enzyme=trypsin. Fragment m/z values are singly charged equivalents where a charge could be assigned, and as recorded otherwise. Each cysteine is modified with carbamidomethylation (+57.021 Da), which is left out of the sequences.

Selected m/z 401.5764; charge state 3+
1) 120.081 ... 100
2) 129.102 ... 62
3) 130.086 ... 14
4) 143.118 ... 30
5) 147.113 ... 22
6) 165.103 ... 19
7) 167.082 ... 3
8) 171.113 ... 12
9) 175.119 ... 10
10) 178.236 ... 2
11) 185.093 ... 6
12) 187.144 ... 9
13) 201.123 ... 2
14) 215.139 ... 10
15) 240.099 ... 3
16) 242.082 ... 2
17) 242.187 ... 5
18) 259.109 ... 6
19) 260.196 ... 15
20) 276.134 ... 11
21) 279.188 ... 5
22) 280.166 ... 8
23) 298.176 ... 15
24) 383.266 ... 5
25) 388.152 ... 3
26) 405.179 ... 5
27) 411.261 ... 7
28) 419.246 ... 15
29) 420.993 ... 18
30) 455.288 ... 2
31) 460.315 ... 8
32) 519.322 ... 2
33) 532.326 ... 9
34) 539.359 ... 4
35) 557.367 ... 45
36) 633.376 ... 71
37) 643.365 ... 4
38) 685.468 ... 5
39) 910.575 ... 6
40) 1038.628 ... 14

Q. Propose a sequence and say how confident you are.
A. FQELKPSILK (prob. 0.99)

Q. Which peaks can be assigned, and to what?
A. 120.08 F immonium, 129.10 y1-H2O, 130.09 y1-NH3, 147.11 y1, 167.08 PS-H2O internal, 185.09 PS internal, 187.14 y3++, 201.12 SI internal, 242.19 y2-H2O, 259.11 b2-NH3, 260.20 y2, 276.13 b2, 279.19 y5++, 280.17 PSI-H2O internal, 298.18 PSI internal, 388.15 b3-NH3, 405.18 b3, 411.26 PSIL internal, 455.29 y8-H2O++, 460.32 y4, 519.32 y9-H2O++, 539.36 y5-H2O, 557.37 y5, 685.47 y6, 1038.63 y9-NH3